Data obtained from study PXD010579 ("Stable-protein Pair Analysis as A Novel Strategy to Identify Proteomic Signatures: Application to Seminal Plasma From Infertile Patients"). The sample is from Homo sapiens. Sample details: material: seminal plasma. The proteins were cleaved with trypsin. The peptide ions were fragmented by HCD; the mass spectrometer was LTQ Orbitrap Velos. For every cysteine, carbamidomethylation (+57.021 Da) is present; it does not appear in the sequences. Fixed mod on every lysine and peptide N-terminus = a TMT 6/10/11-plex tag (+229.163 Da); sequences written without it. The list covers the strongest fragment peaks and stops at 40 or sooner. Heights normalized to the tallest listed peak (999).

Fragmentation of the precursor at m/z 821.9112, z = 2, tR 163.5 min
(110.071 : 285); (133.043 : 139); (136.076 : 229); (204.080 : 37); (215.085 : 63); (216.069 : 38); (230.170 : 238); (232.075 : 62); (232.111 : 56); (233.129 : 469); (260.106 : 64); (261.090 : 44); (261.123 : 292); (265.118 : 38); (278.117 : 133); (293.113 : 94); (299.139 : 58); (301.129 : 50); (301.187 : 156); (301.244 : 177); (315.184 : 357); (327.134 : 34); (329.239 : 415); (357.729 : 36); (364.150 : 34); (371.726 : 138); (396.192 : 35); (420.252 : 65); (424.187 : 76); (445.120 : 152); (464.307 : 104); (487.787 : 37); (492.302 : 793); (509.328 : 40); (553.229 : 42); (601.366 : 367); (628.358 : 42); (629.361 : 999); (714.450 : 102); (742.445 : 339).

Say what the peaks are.
y2 +CV (278.117) | b1 +V (329.239) | b2 +Y (492.302) | b3 +H (629.361) | b4 +L (742.445) | b5^2 +P (420.252) | y2-H2O (260.106) | a1 (301.244) | a2 (464.307) | a3 (601.366) | a4 (714.450) | int. AC-CO (204.080) | int. AC (232.075) | int. PY-CO (233.129) | int. PY (261.123) | int. YE-CO (265.118) | int. YE (293.113) | int. YY-CO (299.139) | int. YH (301.129) | int. YY (327.134) | int. YEA (364.150) | int. PYY (424.187) | int. PYYE (553.229) | imm H (110.071) | imm C(cam) (133.043) | imm Y (136.076) | whole tag (230.170)

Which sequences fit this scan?
1. VYHLPYYEACV [very strong]

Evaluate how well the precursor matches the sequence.
The calculated m/z equals 821.9105; accordingly, the error equals +0.9 ppm.

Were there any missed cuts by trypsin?
Count: 0.

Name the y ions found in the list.
y2.

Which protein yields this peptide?
Mucin-6 (MUC6, Q6W4X9), residues 1076 to 1086.